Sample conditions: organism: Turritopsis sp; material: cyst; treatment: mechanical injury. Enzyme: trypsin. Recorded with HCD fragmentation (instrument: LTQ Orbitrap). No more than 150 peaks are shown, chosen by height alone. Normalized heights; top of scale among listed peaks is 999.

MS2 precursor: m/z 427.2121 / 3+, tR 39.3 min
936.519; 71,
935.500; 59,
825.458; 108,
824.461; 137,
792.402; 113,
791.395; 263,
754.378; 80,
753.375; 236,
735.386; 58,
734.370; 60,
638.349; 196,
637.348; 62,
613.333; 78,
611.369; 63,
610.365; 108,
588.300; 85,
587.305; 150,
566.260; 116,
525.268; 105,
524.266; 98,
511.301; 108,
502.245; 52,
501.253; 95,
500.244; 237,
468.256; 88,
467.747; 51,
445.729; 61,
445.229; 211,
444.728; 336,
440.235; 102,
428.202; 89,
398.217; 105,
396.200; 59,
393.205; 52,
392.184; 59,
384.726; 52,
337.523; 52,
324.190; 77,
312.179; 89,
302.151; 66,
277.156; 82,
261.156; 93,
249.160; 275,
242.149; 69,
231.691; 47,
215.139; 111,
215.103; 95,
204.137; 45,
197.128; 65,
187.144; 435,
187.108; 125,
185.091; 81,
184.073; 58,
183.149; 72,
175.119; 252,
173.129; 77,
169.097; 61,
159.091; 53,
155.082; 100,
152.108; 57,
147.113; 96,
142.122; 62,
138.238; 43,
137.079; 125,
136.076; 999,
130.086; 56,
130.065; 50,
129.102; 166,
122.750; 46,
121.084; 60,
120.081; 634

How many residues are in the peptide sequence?
Length: 10 residues.

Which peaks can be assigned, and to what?
175.119 y1 +R
312.179 y2 +H
440.235 y3 +Q
587.305 y4 +F
734.370 y5 +F
791.395 y6 +G
396.200 y6++
444.728 y7++ +P
502.245 y8++ +D
277.156 b2 +YL
392.184 b3 +D
249.160 a2
155.082 int. PG
302.151 int. PGF
120.081 immonium F
136.076 immonium Y
121.084 immonium F isotope
137.079 immonium Y isotope
445.229 y7++ isotope
445.729 y7++ 2nd isotope
792.402 y6 isotope

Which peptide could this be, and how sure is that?
YLDPGFFQHR
Estimated confidence: 0.99

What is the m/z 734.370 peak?
m/z 734.370 is y5: the last 5 residues (FFQHR), charge 1+.

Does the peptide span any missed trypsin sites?
None were missed.

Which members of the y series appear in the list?
y1, y2, y3, y4, y5, y6, y7 and y8.

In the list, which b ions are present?
b2 and b3.